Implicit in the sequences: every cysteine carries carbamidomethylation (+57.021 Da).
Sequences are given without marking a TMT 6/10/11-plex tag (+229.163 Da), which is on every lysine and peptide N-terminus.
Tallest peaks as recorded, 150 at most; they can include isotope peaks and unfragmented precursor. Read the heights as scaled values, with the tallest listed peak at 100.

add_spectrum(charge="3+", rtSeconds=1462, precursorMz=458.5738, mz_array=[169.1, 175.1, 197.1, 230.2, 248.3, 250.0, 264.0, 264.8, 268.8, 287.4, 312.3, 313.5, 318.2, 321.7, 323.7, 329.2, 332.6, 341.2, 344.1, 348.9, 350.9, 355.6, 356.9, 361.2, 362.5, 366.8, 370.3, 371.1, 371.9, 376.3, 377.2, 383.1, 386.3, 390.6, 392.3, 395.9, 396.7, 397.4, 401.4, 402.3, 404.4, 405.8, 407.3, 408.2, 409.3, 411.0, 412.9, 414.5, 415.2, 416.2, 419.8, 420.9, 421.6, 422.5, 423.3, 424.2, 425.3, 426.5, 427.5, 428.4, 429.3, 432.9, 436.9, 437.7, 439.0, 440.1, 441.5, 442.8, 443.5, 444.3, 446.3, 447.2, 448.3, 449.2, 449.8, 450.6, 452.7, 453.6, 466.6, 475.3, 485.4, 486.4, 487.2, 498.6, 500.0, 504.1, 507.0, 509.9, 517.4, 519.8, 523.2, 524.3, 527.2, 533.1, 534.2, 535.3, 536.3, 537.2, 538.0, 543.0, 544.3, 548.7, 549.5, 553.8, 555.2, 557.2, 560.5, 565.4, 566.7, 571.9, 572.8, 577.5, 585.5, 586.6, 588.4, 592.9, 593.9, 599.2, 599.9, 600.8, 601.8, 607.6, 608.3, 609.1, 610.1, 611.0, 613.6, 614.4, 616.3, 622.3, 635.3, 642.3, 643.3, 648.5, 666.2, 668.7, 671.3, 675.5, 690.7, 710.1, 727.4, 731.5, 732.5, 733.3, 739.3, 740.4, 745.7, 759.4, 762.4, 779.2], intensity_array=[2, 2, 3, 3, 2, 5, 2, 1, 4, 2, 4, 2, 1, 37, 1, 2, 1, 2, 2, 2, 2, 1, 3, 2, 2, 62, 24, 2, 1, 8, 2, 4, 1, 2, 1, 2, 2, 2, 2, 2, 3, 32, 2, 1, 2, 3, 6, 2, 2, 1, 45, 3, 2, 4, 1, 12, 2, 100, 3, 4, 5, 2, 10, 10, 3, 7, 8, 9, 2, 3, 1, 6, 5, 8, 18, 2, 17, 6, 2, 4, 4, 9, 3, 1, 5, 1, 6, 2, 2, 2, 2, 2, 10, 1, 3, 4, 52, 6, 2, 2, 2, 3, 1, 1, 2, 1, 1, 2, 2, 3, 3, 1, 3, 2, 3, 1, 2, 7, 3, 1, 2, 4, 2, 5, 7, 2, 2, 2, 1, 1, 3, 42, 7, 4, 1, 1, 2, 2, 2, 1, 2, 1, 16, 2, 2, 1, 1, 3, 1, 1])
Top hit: CHDPVCK
Chance of being right: 0.99
Modified residues: only the fixed ones
Formula: C52[13C]8H98N14[15N]2O16S2
Theoretical neutral mass: 1372.6997 Da
Mass error: -0.1 ppm
Cleavages seen: 5 of 6
Protein match: DNA-directed primase/polymerase protein (PRIMPOL, Q96LW4)
Species: Homo sapiens
Measured neutral mass: 1372.700 Da
Identified fragments: y4^2+ = 366.8; y2 = 536.3; b5^2+ = 419.8; b3 = 642.3; b3^2+ = 321.7; b4^2+ = 370.3; p-H2O^3+ = 452.7; y4 = 732.5; y5^2+ = 424.2; b2 = 527.2; y1 = 376.3; b3 isotope = 643.3; y2 isotope = 537.2; y3 = 635.3; y4 isotope = 733.3; y1 isotope = 377.2

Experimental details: The sample comes from Homo sapiens. The sample: fraction: 17. Digestion protease: trypsin. How were the spectra acquired? On Orbitrap Fusion Lumos, using CID. Fragment masses are of low resolution, good to about 0.5 m/z.